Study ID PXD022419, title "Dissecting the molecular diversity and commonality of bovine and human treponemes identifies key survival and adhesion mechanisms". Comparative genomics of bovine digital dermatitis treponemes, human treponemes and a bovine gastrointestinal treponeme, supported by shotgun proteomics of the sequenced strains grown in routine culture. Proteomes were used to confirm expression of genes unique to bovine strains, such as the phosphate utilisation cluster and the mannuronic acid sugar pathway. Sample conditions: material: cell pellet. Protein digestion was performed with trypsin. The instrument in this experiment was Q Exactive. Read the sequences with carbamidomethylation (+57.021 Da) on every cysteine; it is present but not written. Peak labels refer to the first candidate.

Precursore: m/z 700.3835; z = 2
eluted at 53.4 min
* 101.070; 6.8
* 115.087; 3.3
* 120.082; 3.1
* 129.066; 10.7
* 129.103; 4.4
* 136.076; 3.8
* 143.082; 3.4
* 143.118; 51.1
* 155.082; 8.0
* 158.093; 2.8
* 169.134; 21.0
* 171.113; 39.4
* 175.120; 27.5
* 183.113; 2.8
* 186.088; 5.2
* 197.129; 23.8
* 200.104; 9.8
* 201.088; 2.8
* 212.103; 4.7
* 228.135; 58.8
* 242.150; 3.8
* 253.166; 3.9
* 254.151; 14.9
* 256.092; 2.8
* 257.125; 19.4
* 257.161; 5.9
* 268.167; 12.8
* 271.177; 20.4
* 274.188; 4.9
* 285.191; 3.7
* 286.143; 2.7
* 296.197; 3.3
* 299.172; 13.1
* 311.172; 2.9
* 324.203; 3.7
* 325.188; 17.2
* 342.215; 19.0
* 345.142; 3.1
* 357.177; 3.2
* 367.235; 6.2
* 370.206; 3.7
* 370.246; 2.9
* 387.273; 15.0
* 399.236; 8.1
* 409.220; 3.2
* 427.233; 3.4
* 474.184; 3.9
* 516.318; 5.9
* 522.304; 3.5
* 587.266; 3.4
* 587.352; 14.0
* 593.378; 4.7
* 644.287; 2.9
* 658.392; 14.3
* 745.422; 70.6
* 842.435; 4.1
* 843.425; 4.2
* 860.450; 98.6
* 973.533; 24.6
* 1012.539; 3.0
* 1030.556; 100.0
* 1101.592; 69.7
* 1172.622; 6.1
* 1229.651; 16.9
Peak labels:
175.120,y1 +R
274.188,y2 +V
387.273,y3 +L
516.318,y4 +E
587.352,y5 +A
658.392,y6 +A
745.422,y7 +S
860.450,y8 +D
973.533,y9 +I
1030.556,y10 +G
1101.592,y11 +A
1172.622,y12 +A
1229.651,y13 +G
171.113,b2 +GL
228.135,b3 +G
299.172,b4 +A
370.206,b5 +A
427.233,b6 +G
158.093,y1-NH3
257.161,y2-NH3
370.246,y3-NH3
842.435,y8-H2O
843.425,y8-NH3
1012.539,y10-H2O
409.220,b6-H2O
522.304,b7-H2O
143.118,a2
271.177,a4
342.215,a5
399.236,a6
101.070,internal GA-CO
115.087,internal AA-CO
129.066,internal GA
143.082,internal AA
200.104,internal GAA
201.088,internal AE
242.150,internal LGA
257.125,internal GAAG
286.143,internal GID
345.142,internal DSAA
357.177,internal AGID
Top hit: GLGAAGIDSAAELVR, 0.99
Modifications: none
Formula: C59H102N18O21
Theoretical neutral mass: 1398.7467 Da
Bond coverage: 13 of 14
Protein: DUF6305 domain-containing protein (FUT82_07265, A0A0B7GP74)
Precursor neutral mass: 1398.752 Da